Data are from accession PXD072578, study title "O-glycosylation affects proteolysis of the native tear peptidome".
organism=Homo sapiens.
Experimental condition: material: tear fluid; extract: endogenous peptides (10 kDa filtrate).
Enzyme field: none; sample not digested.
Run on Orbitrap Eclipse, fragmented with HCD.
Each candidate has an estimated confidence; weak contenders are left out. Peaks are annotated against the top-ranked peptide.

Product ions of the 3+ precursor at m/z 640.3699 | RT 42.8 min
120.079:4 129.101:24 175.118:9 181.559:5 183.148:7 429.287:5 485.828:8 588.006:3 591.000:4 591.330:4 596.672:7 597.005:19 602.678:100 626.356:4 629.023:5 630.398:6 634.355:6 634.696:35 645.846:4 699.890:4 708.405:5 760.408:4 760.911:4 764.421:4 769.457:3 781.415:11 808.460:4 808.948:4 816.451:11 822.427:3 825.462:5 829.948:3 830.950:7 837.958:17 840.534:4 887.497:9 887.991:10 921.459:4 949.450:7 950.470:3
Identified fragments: Imm-F 120.079; y7++ 429.287; y8++ 485.828; parent-H2O+++ 634.355; parent-NH3+++ 634.696; y11-NH3++ 699.890; y11++ 708.405; y12-NH3++ 764.421; b13++ 816.451; y13-NH3++ 837.958; y7-NH3 840.534; y14-NH3++ 887.497; a7 921.459; b7 949.450
Rank 1: KVFERC(cam)ELARTLKRL (0.90)
Mods: carbamidomethylation on C6; Chemical formula: C84H147N27O22S; Calculated monoisotopic mass: 1918.0935 Da; Mass error: -2.9 ppm; Matched intensity: 32%; Backbone bonds with an ion: 4 of 14; Protein match: Lysozyme C (LYZ, P61626); Location: 19-33; Taxon: Homo sapiens; Observed mass: 1918.088 Da